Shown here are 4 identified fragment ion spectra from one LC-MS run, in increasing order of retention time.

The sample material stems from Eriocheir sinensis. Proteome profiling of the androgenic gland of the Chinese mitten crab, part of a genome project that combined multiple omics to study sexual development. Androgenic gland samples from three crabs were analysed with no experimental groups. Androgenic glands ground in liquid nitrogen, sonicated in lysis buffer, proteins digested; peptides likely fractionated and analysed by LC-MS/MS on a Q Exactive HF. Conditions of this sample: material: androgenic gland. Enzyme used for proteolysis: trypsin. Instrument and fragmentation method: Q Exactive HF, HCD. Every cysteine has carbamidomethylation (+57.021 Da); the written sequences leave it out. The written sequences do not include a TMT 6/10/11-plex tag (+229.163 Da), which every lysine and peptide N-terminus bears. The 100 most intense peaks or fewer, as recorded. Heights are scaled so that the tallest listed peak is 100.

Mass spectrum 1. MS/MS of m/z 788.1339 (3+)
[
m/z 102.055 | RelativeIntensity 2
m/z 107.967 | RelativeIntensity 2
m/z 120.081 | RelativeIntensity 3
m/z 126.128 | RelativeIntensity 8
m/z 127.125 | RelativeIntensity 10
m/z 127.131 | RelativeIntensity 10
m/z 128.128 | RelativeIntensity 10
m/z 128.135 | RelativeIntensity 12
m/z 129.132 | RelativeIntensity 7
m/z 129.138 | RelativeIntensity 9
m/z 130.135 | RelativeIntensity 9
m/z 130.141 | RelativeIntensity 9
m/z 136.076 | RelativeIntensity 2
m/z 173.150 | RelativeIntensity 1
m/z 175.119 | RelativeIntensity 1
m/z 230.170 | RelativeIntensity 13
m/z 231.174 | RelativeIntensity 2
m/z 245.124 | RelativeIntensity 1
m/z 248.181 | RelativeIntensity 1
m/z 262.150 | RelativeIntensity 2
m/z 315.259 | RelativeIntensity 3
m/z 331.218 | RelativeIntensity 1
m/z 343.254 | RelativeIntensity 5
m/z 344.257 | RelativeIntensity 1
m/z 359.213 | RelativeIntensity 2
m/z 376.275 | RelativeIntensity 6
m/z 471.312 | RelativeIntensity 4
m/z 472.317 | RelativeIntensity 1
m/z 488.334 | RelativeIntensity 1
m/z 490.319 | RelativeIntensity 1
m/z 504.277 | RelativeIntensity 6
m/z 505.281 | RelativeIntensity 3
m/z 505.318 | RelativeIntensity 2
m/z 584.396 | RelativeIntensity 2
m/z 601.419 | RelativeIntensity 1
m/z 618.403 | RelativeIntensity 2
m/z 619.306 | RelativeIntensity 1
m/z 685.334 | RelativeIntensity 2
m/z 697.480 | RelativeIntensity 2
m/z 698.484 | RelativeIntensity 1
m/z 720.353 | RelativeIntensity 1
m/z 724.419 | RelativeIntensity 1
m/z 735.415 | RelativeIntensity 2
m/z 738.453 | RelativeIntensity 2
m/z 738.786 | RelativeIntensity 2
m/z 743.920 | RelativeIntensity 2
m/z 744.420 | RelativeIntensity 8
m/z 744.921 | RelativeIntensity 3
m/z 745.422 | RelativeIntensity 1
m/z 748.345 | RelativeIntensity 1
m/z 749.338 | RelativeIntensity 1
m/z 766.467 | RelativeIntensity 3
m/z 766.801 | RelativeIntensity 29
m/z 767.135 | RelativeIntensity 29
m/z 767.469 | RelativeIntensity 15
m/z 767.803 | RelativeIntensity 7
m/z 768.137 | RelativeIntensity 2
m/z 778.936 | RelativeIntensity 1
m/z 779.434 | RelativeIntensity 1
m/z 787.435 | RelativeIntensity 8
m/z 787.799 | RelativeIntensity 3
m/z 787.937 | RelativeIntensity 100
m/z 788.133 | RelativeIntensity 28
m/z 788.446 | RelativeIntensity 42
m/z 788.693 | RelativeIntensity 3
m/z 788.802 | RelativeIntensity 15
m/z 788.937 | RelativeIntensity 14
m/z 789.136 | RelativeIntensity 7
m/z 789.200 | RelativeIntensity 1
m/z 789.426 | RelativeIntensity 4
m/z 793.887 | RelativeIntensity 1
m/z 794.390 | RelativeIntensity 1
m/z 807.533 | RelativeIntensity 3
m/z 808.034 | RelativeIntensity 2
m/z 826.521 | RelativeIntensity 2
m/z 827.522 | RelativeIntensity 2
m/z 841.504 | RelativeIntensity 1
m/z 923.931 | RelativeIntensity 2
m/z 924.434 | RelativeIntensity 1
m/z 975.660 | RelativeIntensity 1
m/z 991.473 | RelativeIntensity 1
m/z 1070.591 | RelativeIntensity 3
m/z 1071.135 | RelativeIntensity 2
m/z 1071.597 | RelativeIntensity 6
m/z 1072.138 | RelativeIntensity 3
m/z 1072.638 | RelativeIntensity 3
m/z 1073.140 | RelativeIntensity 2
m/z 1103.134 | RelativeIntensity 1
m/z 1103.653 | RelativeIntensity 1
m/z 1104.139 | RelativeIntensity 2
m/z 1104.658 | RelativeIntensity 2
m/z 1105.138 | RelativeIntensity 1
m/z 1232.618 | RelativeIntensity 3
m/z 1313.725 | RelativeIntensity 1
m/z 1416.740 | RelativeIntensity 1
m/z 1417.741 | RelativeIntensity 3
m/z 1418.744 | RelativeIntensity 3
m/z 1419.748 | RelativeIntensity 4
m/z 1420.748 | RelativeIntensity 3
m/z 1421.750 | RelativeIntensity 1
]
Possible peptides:
#1 EM[+15.9949]QDGILELIKIEK [90%]
Modified residues: oxidation on M2; Precursor error: +0.0 ppm
Peak annotations:
102.06  imm. E
126.13  reporter
127.13  reporter
127.13  reporter
128.13  reporter
128.14  reporter
129.13  reporter
129.14  reporter
130.14  reporter
130.14  reporter
230.17  whole tag
231.17  whole tag 13C
331.22  a1
359.21  b1
376.28  y1
488.33  y4++
505.32  y2
601.42  y6++
618.40  y3
685.33  b4-CH4SO
749.34  b4
766.80  prec-CH4SO+++
767.14  prec-CH4SO+++ 13C
767.47  prec-CH4SO+++ 13C2
767.80  prec-CH4SO+++ 13C3
788.13  prec+++
807.53  y10++
808.03  y10++ 13C
975.66  y4

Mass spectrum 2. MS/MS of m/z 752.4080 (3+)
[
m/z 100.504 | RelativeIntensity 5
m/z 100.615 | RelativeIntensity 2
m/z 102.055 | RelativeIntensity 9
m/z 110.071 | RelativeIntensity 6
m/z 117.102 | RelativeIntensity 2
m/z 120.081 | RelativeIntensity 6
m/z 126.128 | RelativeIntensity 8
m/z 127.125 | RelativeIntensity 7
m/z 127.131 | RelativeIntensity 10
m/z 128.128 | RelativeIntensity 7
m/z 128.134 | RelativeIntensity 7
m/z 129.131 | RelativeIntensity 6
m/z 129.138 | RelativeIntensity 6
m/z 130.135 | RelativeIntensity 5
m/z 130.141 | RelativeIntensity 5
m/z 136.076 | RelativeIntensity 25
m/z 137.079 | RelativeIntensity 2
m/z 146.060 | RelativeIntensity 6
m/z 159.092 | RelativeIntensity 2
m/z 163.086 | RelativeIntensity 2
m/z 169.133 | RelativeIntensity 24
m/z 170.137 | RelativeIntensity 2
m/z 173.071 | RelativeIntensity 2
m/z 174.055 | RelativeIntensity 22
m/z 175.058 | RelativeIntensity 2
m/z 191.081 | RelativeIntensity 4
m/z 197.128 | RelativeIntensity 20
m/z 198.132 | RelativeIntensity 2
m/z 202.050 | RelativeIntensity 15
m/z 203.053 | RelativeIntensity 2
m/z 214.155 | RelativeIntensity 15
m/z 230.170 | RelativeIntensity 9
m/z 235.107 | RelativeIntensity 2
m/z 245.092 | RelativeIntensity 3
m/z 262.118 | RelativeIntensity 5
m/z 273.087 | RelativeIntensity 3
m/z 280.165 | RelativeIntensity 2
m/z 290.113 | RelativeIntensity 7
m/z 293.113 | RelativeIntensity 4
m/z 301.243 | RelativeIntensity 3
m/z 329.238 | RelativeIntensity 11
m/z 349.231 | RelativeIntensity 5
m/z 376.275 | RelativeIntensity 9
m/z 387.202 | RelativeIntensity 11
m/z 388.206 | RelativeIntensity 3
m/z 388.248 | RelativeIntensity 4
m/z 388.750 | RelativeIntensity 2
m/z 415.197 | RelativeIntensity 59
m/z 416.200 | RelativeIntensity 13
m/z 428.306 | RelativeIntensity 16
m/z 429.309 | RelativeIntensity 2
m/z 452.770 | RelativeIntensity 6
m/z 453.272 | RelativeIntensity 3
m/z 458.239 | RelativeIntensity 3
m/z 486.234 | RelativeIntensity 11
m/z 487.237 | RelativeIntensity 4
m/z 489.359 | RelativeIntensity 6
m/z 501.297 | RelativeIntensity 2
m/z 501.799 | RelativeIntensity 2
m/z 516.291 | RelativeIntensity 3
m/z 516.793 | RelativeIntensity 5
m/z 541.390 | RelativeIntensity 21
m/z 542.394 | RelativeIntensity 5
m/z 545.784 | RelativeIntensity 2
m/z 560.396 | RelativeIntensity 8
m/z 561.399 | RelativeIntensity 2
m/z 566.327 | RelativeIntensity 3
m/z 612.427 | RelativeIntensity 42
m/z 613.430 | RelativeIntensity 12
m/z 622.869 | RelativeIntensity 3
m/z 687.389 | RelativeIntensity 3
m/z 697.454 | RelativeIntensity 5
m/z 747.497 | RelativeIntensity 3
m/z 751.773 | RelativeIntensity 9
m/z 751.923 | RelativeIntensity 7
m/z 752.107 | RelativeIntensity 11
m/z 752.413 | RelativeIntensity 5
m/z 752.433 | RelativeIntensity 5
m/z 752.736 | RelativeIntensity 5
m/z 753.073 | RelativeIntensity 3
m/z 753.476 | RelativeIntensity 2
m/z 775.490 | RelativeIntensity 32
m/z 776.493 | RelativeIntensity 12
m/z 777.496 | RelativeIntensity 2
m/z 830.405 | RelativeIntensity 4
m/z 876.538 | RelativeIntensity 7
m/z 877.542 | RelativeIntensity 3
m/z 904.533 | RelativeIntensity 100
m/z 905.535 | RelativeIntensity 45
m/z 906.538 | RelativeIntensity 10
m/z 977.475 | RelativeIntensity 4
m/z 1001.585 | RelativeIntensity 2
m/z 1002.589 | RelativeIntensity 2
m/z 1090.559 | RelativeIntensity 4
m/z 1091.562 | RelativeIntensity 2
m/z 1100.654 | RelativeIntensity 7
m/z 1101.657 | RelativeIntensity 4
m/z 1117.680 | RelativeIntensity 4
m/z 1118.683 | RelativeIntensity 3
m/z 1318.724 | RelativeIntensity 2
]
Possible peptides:
#1 VNEEEFLYAAYHAIK [99%]
Modified residues: only the fixed ones; Precursor error: -0.8 ppm
Peak annotations:
102.06  imm. E
110.07  imm. H
120.08  imm. F
126.13  reporter
127.13  reporter
127.13  reporter
128.13  reporter
128.13  reporter
129.13  reporter
129.14  reporter
130.14  reporter
130.14  reporter
136.08  imm. Y
137.08  imm. Y 13C
230.17  whole tag
301.24  a1
329.24  b1
349.23  y4++
376.28  y1
489.36  y2
560.40  y3
561.40  y3 13C
697.45  y4
830.41  b5
977.48  b6
1002.59  y7
1090.56  b7
1091.56  b7 13C

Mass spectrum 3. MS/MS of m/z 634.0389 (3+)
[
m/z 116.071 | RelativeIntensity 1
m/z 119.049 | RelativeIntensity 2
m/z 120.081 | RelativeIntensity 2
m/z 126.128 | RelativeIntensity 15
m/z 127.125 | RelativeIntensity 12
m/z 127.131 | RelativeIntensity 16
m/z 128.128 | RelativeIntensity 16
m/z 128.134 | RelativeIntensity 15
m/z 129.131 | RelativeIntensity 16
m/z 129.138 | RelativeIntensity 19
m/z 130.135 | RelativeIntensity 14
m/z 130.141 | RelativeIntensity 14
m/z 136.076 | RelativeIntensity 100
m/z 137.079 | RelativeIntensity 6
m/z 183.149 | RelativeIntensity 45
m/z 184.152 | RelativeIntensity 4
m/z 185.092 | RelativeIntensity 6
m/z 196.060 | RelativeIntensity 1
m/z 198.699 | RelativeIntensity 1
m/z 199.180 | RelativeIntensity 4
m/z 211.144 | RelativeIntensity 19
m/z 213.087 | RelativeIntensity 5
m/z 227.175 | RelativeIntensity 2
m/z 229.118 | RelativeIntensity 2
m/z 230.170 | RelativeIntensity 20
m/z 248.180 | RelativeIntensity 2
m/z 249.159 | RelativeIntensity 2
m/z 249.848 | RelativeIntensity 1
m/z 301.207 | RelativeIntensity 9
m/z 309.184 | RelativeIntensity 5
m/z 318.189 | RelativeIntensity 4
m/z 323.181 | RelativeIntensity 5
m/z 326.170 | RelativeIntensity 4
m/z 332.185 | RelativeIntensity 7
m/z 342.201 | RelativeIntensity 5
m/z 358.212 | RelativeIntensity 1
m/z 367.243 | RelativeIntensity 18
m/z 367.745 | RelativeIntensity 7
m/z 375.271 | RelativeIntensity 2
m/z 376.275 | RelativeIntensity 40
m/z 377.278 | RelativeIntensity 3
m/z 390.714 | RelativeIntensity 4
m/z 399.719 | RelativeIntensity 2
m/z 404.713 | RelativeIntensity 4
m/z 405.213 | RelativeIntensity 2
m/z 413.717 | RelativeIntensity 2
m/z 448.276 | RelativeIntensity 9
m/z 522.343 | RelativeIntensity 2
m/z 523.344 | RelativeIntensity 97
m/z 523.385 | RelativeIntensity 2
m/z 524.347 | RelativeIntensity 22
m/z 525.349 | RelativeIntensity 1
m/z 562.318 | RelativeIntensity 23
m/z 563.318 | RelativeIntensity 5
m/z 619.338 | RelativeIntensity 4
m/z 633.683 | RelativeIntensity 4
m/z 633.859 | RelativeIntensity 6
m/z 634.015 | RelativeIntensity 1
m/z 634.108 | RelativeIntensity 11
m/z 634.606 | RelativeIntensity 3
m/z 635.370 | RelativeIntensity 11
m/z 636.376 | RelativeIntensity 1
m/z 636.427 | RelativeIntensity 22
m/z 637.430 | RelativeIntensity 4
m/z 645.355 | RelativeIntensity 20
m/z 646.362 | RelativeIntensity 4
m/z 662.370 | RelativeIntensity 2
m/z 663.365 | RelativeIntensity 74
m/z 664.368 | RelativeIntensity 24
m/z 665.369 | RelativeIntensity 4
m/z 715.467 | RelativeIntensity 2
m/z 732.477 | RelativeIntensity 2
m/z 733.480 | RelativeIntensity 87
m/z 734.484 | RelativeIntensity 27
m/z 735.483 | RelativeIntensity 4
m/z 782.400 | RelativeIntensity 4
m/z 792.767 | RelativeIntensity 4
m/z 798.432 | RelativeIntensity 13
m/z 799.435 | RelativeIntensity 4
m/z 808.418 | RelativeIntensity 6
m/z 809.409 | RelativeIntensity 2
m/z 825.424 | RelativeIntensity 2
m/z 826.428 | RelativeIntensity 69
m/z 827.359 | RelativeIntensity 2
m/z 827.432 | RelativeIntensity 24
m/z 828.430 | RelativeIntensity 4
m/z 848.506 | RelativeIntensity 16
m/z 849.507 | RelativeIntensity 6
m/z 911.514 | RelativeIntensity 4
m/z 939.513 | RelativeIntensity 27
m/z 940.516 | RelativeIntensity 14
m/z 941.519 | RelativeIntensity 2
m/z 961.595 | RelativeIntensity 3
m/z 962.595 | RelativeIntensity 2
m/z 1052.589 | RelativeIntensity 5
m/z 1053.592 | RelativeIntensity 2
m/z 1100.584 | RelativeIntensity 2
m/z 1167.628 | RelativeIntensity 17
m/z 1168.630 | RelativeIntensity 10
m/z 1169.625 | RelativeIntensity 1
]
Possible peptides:
#1 AFNTYILDPIFK [99%]
Modified residues: only the fixed ones; Precursor error: +1.9 ppm
Peak annotations:
120.08  imm. F
126.13  reporter
127.13  reporter
127.13  reporter
128.13  reporter
128.13  reporter
129.13  reporter
129.14  reporter
130.14  reporter
130.14  reporter
136.08  imm. Y
137.08  imm. Y 13C
183.15  PI-CO internal
184.15  PI-CO internal 13C
185.09  DP-CO internal
199.18  IL-CO internal
211.14  PI internal
213.09  DP internal
227.18  IL internal
229.12  LD internal
230.17  whole tag
301.21  b1
326.17  LDP internal
342.20  ILD internal
358.21  PIF internal
367.24  y4++
367.75  y4++ 13C
376.28  y1
377.28  y1 13C
448.28  b2
523.34  y2
524.35  y2 13C
525.35  y2 13C2
562.32  b3
563.32  b3 13C
635.37  a4
636.38  a4 13C
636.43  y3
637.43  y3 13C
645.36  b4-H2O
646.36  b4-H2O 13C
663.37  b4
664.37  b4 13C
665.37  b4 13C2
715.47  y4-H2O
733.48  y4
734.48  y4 13C
735.48  y4 13C2
798.43  a5
799.44  a5 13C
808.42  b5-H2O
809.41  b5-NH3
826.43  b5
827.43  b5 13C
828.43  b5 13C2
848.51  y5
849.51  y5 13C
911.51  a6
939.51  b6
940.52  b6 13C
941.52  b6 13C2
961.60  y6
962.60  y6 13C
1052.59  b7
1053.59  b7 13C
1167.63  b8
1168.63  b8 13C
1169.63  b8 13C2

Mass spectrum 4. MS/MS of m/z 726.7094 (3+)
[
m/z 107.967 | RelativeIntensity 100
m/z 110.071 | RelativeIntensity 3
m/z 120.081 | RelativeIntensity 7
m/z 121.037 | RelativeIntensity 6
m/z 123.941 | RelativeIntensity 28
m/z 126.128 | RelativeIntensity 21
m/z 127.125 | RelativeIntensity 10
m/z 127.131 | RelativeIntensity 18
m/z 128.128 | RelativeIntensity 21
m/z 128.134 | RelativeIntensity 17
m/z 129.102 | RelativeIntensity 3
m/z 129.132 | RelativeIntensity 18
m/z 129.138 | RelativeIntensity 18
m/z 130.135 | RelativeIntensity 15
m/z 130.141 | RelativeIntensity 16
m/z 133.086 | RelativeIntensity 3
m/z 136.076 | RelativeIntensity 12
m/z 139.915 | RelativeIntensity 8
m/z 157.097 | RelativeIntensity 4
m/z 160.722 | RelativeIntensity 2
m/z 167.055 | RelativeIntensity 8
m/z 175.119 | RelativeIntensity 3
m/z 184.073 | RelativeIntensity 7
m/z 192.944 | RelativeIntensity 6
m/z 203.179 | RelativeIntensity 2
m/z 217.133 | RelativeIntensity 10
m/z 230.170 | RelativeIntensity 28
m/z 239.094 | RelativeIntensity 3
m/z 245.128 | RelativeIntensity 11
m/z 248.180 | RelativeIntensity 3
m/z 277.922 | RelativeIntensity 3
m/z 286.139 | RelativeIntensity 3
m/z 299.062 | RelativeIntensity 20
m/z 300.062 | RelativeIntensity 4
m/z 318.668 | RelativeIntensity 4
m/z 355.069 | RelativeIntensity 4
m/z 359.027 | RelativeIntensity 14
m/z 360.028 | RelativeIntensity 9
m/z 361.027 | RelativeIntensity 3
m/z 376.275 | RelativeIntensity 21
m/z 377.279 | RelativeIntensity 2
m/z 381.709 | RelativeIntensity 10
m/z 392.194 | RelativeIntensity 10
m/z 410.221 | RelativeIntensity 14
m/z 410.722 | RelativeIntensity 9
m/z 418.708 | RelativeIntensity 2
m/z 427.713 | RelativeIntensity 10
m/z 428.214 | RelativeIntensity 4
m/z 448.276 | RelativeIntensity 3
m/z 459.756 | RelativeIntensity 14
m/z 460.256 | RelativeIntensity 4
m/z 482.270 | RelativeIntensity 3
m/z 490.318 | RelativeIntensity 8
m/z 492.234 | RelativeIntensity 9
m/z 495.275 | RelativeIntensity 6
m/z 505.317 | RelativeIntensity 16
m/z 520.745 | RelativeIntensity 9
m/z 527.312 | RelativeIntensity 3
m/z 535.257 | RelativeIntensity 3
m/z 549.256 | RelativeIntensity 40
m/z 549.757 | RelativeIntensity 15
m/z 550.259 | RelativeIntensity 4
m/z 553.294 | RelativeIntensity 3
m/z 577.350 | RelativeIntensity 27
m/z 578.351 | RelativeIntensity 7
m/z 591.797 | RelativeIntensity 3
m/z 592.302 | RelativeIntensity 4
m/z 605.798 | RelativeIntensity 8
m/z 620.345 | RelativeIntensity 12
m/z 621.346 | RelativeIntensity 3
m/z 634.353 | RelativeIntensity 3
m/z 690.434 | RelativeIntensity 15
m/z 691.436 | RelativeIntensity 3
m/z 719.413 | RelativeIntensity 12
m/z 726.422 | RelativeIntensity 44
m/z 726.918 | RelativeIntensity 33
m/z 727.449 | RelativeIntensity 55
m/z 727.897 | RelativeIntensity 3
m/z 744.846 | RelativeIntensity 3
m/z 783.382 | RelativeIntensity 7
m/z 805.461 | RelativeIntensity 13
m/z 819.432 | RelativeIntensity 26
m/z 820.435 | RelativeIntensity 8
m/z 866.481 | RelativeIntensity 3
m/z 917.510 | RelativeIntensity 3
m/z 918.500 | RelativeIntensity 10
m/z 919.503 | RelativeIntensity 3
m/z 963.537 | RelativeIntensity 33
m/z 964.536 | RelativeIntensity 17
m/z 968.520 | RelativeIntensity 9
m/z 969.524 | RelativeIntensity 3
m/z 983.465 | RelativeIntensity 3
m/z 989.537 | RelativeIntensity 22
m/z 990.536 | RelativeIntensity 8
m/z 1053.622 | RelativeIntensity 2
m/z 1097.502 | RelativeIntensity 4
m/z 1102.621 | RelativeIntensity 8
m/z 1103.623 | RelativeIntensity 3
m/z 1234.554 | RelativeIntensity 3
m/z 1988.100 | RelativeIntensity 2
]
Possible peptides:
#1 GEHTEAEGGIYDISNK [99%]
Modified residues: only the fixed ones; Precursor error: +2.6 ppm
Peak annotations:
110.07  imm. H
126.13  reporter
127.13  reporter
127.13  reporter
128.13  reporter
128.13  reporter
129.13  reporter
129.14  reporter
130.14  reporter
130.14  reporter
136.08  imm. Y
230.17  whole tag
318.67  b4-H2O++
376.28  y1
377.28  y1 13C
392.19  b5++
418.71  b6-H2O++
427.71  b6++
428.21  b6++ 13C
490.32  y2
492.23  b7++
520.75  b8++
549.26  b9++
549.76  b9++ 13C
550.26  b9++ 13C2
553.29  b3
577.35  y3
578.35  y3 13C
605.80  b10++
690.43  y4
691.44  y4 13C
744.85  b12++
783.38  b5
805.46  y5
968.52  y6
969.52  y6 13C
983.47  b7
1097.50  b9